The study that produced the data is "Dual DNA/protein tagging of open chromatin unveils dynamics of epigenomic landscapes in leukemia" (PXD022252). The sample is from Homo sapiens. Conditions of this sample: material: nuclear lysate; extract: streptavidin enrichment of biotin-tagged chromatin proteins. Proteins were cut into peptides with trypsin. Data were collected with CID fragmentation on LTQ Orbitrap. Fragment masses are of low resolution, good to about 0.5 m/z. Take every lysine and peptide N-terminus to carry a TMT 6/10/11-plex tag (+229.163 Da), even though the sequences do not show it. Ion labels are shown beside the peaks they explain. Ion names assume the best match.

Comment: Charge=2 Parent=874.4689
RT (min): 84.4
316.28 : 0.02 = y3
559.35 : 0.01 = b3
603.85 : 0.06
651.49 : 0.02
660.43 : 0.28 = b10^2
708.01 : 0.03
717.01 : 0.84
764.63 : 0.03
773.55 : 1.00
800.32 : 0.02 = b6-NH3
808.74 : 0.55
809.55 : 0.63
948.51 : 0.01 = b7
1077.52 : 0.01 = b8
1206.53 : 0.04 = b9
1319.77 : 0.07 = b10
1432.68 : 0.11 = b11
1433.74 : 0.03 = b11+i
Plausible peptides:
1. SELSGNMEELILAL (probable)
Monoisotopic mass: 1746.9276 Da; Precursor error: -2.5 ppm; Matched intensity: 16%; Cleavages seen: 6 of 13; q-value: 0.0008; From protein: Annexin A7 (ANXA7, P20073); Protein's organism: Homo sapiens; Precursor neutral mass: 1746.923 Da; Order not fixed by the main ion series: S1-L3, S4-M7, L12-L14